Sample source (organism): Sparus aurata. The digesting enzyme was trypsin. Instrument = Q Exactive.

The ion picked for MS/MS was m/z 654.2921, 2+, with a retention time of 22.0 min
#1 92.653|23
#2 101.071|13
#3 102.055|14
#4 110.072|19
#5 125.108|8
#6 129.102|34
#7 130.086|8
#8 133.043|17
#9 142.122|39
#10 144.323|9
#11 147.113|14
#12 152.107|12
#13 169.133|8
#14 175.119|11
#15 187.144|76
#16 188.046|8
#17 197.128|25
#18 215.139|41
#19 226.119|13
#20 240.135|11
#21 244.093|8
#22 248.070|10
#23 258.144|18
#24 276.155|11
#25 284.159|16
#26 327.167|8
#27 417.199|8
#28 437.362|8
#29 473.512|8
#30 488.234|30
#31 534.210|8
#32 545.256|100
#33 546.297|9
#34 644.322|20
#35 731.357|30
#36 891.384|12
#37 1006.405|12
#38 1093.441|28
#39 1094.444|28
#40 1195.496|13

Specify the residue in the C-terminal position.
Lysine, K.

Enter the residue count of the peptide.
Residue count: 12.

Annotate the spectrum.
  147.113 y1
  276.155 y2
  488.234 y4
  545.256 y5
  644.322 y6
  731.357 y7
  891.384 y8
  1006.405 y9
  1093.441 y10
  215.139 b2
  417.199 b4
  129.102 y1-H2O
  130.086 y1-NH3
  258.144 y2-H2O
  197.128 b2-H2O
  284.159 b3-H2O
  187.144 a2
  248.070 internal C[Carbamidomethyl]S
  102.055 imm(E)
  133.043 imm(C(cam))
  1094.444 y10+i

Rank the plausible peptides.
LTSDC[Carbamidomethyl]SVGPDEK
Match confidence: 99%
Other contenders: n/a

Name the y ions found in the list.
y1, y2, y4, y5, y6, y7, y8, y9 and y10.

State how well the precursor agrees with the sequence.
Compared with the calculated m/z (654.2928), the error amounts to -1.1 ppm.

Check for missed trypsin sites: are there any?
Count: 0.